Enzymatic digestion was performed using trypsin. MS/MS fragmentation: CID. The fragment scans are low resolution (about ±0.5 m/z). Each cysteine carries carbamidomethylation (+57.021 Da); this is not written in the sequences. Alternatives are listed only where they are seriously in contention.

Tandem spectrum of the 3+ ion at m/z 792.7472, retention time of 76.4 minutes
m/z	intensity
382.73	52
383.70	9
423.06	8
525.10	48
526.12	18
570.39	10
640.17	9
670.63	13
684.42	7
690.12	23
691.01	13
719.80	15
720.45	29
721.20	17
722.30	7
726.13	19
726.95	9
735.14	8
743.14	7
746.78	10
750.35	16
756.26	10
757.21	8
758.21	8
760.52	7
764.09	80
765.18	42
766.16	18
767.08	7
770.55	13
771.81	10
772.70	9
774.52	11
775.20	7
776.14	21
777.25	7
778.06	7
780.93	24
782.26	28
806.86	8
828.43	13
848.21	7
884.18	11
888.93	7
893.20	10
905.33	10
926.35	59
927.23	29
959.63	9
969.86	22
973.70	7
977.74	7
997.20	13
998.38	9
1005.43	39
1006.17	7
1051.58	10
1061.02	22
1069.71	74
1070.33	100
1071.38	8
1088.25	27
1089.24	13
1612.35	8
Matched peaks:
764.09	y6
926.35	y16++
382.73	y6++
525.10	b5
765.18	y6 13C
1088.25	y19++
690.12	y12++
526.12	b5 13C
721.20	b7
828.43	y14++
670.63	b12++
884.18	b8
893.20	y7
746.78	y13++
806.86	b15++
423.06	y3
977.74	b18++
722.30	b7 13C
Candidate sequences:
* LSPQVPVYIVNEGSEPPFFTR - 90%
PTMs: none
Bond coverage: 9 of 20
Stretches of unproven order: L1-S2, P3-V5, P6-V7, V10-E12, G13-S14, P16-F18, F19-R21